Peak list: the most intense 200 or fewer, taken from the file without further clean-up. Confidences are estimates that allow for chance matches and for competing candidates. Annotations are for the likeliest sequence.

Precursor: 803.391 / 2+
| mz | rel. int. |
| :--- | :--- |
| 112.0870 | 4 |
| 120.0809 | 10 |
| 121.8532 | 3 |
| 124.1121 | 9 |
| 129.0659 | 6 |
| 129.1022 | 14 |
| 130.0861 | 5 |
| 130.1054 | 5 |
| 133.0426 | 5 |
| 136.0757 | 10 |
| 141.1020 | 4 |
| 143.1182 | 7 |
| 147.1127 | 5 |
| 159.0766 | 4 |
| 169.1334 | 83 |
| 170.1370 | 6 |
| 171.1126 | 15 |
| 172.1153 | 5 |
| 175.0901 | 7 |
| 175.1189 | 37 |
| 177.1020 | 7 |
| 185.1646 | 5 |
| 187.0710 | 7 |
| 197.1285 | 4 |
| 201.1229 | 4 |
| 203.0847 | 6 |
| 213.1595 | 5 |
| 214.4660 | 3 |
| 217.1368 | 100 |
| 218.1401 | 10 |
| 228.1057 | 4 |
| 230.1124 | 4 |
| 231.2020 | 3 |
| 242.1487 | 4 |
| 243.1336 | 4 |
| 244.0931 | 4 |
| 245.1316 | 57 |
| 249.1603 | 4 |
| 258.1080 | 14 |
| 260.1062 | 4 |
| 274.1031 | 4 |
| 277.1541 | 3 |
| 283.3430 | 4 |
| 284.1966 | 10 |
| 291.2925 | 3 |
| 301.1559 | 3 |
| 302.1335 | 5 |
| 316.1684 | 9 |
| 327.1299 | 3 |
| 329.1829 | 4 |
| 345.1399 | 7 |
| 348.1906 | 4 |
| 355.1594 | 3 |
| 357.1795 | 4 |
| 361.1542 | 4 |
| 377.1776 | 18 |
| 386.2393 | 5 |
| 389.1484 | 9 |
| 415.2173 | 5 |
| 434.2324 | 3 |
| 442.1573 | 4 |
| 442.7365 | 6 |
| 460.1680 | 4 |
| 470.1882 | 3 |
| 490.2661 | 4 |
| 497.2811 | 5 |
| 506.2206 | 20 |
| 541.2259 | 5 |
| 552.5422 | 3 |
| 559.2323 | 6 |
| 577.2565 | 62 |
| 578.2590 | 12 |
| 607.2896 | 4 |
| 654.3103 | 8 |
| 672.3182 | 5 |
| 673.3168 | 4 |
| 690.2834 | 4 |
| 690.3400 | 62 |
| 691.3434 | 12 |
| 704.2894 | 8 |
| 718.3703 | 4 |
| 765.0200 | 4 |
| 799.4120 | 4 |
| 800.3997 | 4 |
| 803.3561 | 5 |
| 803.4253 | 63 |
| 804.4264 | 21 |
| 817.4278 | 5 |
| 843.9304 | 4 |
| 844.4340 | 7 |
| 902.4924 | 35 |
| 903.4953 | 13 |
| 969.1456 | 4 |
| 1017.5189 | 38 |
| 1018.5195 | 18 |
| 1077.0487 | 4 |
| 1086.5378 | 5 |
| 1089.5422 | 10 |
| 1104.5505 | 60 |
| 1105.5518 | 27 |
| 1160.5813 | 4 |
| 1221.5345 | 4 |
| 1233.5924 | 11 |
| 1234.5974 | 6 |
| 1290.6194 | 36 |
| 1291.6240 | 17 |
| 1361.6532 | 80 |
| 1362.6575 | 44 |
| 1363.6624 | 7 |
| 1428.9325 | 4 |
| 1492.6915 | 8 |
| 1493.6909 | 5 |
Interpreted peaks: 175.1189 y1; 377.1776 y3; 506.2206 y4; 577.2565 y5; 690.3400 y6; 902.4924 y8; 1017.5189 y9; 1104.5505 y10; 1233.5924 y11; 1290.6194 y12; 1361.6532 y13; 1492.6915 y14; 245.1316 b2; 316.1684 b3; 704.2894 b7; 1086.5378 y10-H2O; 217.1368 a2; 129.0659 int. AG; 159.0766 int. GE-CO; 175.0901 int. MA-CO; 185.1646 int. VI-CO; 187.0710 int. GE; 203.0847 int. MA; 213.1595 int. VI; 258.1080 int. AGE; 260.1062 int. MAG; 274.1031 int. GES; 302.1335 int. SDV; 345.1399 int. AGES; 389.1484 int. MAGE; 415.2173 int. SDVI; 112.0870 immonium R-NH3; 218.1401 a2 isotope; 578.2590 y5 isotope; 691.3434 y6 isotope; 903.4953 y8 isotope; 1018.5195 y9 isotope; 1105.5518 y10 isotope; 1234.5974 y11 isotope; 1291.6240 y12 isotope; 1362.6575 y13 isotope; 1363.6624 y13 2nd isotope; 1493.6909 y14 isotope
Sequence: IMAGESDVIIAESDR
Certainty: very strong
Formula: C66H112N18O26S | Monoisotopic mass: 1604.7716 Da | Intensity explained: 65% | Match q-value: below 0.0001 | Taxon: Dicentrarchus labrax | Residues whose order the peaks leave open: V8-I9, S13-D14

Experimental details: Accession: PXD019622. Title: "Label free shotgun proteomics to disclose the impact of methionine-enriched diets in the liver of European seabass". The sample originates from Dicentrarchus labrax. Sample conditions: material: liver; time: 85 days of feeding. Digestion of the proteins employed trypsin. The spectra were recorded on Q Exactive.